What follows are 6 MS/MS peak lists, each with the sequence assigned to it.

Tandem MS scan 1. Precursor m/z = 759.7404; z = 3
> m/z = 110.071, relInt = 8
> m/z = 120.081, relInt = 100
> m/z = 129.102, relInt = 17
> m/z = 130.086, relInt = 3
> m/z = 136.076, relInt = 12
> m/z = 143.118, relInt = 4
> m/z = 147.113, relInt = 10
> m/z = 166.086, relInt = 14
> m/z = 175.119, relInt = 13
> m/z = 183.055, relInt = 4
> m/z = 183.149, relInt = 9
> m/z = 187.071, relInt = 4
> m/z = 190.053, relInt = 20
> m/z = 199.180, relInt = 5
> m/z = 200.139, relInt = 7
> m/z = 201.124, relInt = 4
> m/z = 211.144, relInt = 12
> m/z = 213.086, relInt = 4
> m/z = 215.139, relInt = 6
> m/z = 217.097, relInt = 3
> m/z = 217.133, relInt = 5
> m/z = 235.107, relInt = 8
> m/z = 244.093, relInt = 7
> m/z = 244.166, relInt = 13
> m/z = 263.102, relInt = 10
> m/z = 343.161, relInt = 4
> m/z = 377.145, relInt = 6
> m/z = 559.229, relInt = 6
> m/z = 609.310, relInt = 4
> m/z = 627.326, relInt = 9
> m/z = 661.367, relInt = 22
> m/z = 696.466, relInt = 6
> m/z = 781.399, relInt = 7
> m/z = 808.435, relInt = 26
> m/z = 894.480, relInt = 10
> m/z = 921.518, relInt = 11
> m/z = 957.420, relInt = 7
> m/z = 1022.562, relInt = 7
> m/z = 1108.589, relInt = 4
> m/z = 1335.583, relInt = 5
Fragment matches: 175.119 -> y_1; 661.367 -> y_5; 808.435 -> y_6; 921.518 -> y_7; 1022.562 -> y_8; 627.326 -> b_6; 781.399 -> b_8; 894.480 -> b_9; 1108.589 -> b_11; 609.310 -> b_6-H2O; 215.139 -> int(TL); 235.107 -> int(DF-CO); 263.102 -> int(DF); 110.071 -> immonium H; 120.081 -> immonium F
Call: FLHGATPGLVDFTLFPFLER
Confidence in the match: fairly confident, 90%
Error: -0.0 ppm
Matched intensity: 56%
Bonds covered: 9 of 19
Protein's organism: Spodoptera frugiperda

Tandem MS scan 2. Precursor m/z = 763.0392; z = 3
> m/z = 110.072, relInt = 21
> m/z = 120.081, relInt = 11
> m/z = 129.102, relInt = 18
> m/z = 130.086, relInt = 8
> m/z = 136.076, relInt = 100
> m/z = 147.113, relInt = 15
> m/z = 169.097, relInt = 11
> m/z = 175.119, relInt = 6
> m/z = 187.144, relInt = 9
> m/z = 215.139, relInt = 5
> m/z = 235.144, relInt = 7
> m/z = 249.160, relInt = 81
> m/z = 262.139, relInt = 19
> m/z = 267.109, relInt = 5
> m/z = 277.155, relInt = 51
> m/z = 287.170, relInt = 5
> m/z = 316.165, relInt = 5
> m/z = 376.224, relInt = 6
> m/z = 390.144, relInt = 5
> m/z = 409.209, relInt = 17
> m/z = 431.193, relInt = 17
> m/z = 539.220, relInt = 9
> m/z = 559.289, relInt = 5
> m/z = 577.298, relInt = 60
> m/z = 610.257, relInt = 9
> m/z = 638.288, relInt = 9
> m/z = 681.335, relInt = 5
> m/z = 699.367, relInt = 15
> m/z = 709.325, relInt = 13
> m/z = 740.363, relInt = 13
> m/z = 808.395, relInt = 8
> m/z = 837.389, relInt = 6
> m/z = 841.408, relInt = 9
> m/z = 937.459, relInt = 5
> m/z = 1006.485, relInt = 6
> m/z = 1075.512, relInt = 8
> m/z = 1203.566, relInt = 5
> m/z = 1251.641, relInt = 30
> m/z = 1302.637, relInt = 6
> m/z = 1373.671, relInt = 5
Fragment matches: 147.113 -> y_1; 262.139 -> y_2; 409.209 -> y_3; 577.298 -> y_5; 740.363 -> y_6; 841.408 -> y_7; 1075.512 -> y_9; 1203.566 -> y_10; 1302.637 -> y_11; 1373.671 -> y_12; 277.155 -> b_2; 376.224 -> b_3; 129.102 -> y_1-H2O; 130.086 -> y_1-NH3; 559.289 -> y_5-H2O; 249.160 -> a_2; 169.097 -> int(PA); 316.165 -> int(PAF); 431.193 -> int(PAFD); 110.072 -> immonium H; 120.081 -> immonium F; 136.076 -> immonium Y
Call: LYVATDNHAVQAYTYPAFDK
Confidence in the match: confident, 99%
Error: +0.0 ppm
Matched intensity: 76%
Bonds covered: 12 of 19

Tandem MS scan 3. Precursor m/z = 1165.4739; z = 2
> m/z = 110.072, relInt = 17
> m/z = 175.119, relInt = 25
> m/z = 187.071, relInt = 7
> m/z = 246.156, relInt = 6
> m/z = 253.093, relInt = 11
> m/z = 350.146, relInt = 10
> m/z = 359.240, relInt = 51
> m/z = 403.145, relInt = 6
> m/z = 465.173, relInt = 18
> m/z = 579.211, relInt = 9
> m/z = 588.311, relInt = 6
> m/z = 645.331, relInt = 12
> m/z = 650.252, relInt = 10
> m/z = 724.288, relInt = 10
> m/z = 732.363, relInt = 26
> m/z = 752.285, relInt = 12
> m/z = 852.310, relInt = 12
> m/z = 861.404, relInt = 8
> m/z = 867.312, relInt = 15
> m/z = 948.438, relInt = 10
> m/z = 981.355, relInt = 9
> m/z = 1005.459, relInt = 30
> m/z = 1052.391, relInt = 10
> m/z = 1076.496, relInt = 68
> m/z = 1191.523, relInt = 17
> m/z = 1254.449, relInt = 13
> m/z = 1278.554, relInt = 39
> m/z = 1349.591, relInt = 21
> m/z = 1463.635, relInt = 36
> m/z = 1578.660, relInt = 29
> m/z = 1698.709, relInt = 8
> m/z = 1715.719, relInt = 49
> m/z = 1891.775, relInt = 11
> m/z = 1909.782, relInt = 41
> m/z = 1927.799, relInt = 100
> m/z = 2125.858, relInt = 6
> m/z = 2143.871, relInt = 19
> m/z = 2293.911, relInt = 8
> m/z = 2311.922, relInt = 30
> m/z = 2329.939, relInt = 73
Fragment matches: 175.119 -> y_1; 246.156 -> y_2; 359.240 -> y_3; 588.311 -> y_6; 645.331 -> y_7; 732.363 -> y_8; 861.404 -> y_9; 948.438 -> y_10; 1005.459 -> y_11; 1076.496 -> y_12; 1191.523 -> y_13; 1278.554 -> y_14; 1349.591 -> y_15; 1463.635 -> y_16; 1578.660 -> y_17; 1715.719 -> y_18; 1927.799 -> y_20; 2143.871 -> y_22; 187.071 -> b_2; 403.145 -> b_4; 752.285 -> b_7; 867.312 -> b_8; 981.355 -> b_9; 1052.391 -> b_10; 1254.449 -> b_12; 1698.709 -> y_18-NH3; 1909.782 -> y_20-H2O; 2125.858 -> y_22-H2O; 724.288 -> a_7; 2329.939 -> p; 253.093 -> int(DH); 350.146 -> int(PDH); 465.173 -> int(DPDH); 579.211 -> int(PDHDN); 650.252 -> int(PDHDNA); 110.072 -> immonium H
Call: ADTDPDHDNASDAGSESGGGDLAR
Confidence in the match: confident, 99%
Error: +0.2 ppm
Matched intensity: 93%
Bonds covered: 18 of 23

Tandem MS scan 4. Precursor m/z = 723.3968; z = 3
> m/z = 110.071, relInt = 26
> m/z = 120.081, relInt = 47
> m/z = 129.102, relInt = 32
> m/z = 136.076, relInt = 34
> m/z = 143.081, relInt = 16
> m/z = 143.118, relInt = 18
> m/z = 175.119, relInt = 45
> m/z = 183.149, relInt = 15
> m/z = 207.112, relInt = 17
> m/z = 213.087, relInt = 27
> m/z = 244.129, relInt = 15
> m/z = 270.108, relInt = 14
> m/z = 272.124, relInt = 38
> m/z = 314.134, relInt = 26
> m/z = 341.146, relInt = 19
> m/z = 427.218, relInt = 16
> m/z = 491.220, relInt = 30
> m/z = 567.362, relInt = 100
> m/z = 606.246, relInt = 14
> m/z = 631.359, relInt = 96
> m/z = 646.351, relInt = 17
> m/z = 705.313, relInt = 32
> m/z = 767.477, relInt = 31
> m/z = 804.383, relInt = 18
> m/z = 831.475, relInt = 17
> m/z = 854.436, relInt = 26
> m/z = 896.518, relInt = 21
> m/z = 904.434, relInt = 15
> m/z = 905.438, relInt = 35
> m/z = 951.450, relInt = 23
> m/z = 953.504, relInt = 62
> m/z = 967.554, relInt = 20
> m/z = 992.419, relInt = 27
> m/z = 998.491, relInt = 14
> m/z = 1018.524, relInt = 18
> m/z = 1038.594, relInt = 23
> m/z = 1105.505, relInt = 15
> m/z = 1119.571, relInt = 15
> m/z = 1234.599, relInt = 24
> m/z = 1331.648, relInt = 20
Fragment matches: 175.119 -> y_1; 631.359 -> y_5; 831.475 -> y_7; 854.436 -> b_8; 953.504 -> b_9; 567.362 -> y_5-CH4SO; 767.477 -> y_7-CH4SO; 896.518 -> y_8-CH4SO; 967.554 -> y_9-CH4SO; 1038.594 -> y_10-CH4SO; 143.118 -> a_2; 272.124 -> int(AAE); 341.146 -> int(PDQ); 427.218 -> int(ESLP)
Call: GLNTKPDQVIAAESLPVLM[+15.9949]R
Confidence in the match: fairly confident, 90%
Error: +0.7 ppm
Matched intensity: 47%
Bonds covered: 5 of 19

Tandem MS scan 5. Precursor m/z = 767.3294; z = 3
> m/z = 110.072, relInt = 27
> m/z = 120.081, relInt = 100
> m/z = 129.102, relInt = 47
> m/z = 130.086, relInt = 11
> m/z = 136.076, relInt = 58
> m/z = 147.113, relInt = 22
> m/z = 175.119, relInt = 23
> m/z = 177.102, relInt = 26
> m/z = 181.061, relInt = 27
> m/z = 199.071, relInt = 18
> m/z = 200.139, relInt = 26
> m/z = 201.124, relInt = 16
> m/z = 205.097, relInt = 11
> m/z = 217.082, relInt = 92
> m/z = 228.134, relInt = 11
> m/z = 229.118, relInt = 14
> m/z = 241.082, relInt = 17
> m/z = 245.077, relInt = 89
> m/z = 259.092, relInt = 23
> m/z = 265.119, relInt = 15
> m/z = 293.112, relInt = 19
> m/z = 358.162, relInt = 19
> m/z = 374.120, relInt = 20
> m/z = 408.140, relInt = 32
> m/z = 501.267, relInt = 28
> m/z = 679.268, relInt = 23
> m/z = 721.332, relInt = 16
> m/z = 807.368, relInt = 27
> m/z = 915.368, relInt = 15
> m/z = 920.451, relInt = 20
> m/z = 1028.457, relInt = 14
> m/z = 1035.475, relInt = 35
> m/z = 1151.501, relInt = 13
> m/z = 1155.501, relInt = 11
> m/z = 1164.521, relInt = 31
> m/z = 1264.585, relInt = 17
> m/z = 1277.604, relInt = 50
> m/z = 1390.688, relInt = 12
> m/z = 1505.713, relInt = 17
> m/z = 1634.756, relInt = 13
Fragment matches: 147.113 -> y_1; 679.268 -> y_5; 807.368 -> y_6; 920.451 -> y_7; 1035.475 -> y_8; 1164.521 -> y_9; 1277.604 -> y_10; 1390.688 -> y_11; 1505.713 -> y_12; 1634.756 -> y_13; 1028.457 -> y_16 2+; 245.077 -> b_2; 374.120 -> b_3; 129.102 -> y_1-H2O; 130.086 -> y_1-NH3; 217.082 -> a_2; 201.124 -> int(DI-CO); 229.118 -> int(DI); 241.082 -> int(EE-H2O); 259.092 -> int(EE); 265.119 -> int(EY-CO); 293.112 -> int(EY); 358.162 -> int(EDI); 408.140 -> int(YED); 136.076 -> immonium Y
Call: DEEEYEDILEDIKEEC[+57.0215]NK
Confidence in the match: confident, 99%
Error: -1.0 ppm
Matched intensity: 67%
Bonds covered: 12 of 17

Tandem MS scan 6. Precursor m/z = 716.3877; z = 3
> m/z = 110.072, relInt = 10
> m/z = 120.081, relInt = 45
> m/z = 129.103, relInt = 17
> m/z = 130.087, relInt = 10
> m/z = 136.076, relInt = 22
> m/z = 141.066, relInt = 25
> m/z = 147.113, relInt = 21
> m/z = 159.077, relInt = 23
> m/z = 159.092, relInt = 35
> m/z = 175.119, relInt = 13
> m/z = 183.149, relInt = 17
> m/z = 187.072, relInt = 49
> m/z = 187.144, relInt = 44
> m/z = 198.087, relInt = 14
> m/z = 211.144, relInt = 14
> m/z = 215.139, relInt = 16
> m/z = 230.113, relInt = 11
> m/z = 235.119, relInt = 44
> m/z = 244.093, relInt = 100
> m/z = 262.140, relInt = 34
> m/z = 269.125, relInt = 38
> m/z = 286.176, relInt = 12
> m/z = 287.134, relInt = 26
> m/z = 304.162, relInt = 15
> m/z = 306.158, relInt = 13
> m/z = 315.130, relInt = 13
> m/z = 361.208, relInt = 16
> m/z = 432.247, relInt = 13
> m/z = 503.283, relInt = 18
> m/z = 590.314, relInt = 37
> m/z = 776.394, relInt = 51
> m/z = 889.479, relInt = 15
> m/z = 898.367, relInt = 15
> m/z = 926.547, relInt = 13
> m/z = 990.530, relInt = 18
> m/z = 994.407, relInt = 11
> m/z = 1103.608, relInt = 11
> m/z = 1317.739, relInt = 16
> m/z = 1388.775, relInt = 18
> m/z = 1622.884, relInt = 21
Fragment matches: 147.113 -> y_1; 262.140 -> y_2; 361.208 -> y_3; 432.247 -> y_4; 503.283 -> y_5; 590.314 -> y_6; 776.394 -> y_7; 889.479 -> y_8; 990.530 -> y_9; 1103.608 -> y_10; 1317.739 -> y_12; 1388.775 -> y_13; 1622.884 -> y_15; 187.072 -> b_2; 244.093 -> b_3; 315.130 -> b_4; 129.103 -> y_1-H2O; 130.087 -> y_1-NH3; 159.077 -> a_2; 287.134 -> a_4; 183.149 -> int(PL-CO); 187.144 -> int(TL-CO); 211.144 -> int(PL); 215.139 -> int(TL); 230.113 -> int(SAA); 235.119 -> int(PH); 286.176 -> int(ATL); 306.158 -> int(PHA); 110.072 -> immonium H; 159.092 -> immonium W
Call: ADGAPLPHATLLTLWSAAVDK
Confidence in the match: confident, 99%
Error: -0.5 ppm
Matched intensity: 78%
Bonds covered: 16 of 20
Protein's organism: Spodoptera frugiperda

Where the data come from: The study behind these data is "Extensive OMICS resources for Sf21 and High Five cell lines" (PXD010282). Species listed for the study: Spodoptera frugiperda and Trichoplusia ni. The peptides come from proteins digested with trypsin. Fragments with a clear isotope pattern were recalculated as singly charged ions.